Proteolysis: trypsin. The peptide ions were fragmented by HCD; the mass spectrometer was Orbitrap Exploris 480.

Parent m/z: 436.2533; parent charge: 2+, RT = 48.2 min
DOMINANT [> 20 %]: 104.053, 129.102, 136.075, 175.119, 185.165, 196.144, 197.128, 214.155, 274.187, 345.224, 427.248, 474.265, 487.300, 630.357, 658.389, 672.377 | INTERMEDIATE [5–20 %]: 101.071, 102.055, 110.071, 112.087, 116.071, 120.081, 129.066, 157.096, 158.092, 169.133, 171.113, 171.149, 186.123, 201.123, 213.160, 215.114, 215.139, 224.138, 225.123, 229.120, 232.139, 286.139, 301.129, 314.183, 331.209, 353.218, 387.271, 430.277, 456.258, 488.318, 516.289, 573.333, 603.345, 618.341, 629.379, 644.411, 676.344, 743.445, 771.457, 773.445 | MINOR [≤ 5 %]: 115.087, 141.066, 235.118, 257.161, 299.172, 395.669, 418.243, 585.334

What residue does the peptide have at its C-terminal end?
R = arginine.

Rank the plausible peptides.
QLGVELGR
Conf.: very strong

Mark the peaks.
y1 (175.119); y2 (232.139); y3 (345.224); y4 (474.265); y5 (573.333); y6 (630.357); y7 (743.445); b3 (299.172); y1-NH3 (158.092); y2-NH3 (215.114); y4-H2O (456.258); y4-NH3^2 (229.120); b2-H2O (224.138); b2-NH3 (225.123); a1 (101.071); a2 (214.155); precursor-H2O^2 (427.248); int GVE (286.139); imm E (102.055); imm R-NH3 (112.087)

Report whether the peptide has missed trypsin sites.
None present.

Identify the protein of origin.
Two-component system response regulator(CheY-like receiver) (Rmet_3559, Q1LHE5), residues 223 to 230.

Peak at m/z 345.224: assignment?
The peak at m/z 345.224 is assigned to y3, which represents the last 3 residues (LGR), charge 1+.